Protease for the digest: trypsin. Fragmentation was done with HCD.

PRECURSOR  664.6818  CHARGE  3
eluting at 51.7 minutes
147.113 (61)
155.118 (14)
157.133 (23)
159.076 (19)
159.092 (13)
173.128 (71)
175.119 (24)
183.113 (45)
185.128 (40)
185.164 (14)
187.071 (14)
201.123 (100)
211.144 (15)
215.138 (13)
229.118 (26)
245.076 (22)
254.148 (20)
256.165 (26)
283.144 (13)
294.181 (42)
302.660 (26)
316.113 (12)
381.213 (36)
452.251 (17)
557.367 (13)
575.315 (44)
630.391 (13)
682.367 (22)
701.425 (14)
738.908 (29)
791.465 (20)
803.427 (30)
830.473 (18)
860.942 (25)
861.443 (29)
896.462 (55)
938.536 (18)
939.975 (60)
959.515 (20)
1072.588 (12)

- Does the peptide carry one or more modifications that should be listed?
  No modification to report.

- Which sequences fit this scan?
  LSADELVDEREVALASFK (99%)

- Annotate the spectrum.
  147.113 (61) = y1
155.118 (14) = unassigned
157.133 (23) = int. AL-CO
159.076 (19) = int. SA
159.092 (13) = unassigned
173.128 (71) = a2
175.119 (24) = unassigned
183.113 (45) = b2-H2O
185.128 (40) = int. AL
185.164 (14) = unassigned
187.071 (14) = int. AD
201.123 (100) = b2
211.144 (15) = unassigned
215.138 (13) = unassigned
229.118 (26) = int. EV
245.076 (22) = int. DE
254.148 (20) = b3-H2O
256.165 (26) = int. ALA
283.144 (13) = unassigned
294.181 (42) = y2
302.660 (26) = unassigned
316.113 (12) = int. ADE
381.213 (36) = y3
452.251 (17) = y4
557.367 (13) = unassigned
575.315 (44) = y10²⁺
630.391 (13) = unassigned
682.367 (22) = y12²⁺
701.425 (14) = unassigned
738.908 (29) = y13²⁺
791.465 (20) = unassigned
803.427 (30) = y14²⁺
830.473 (18) = unassigned
860.942 (25) = y15²⁺
861.443 (29) = y15²⁺ iso1
896.462 (55) = y16²⁺
938.536 (18) = unassigned
939.975 (60) = y17²⁺
959.515 (20) = unassigned
1072.588 (12) = unassigned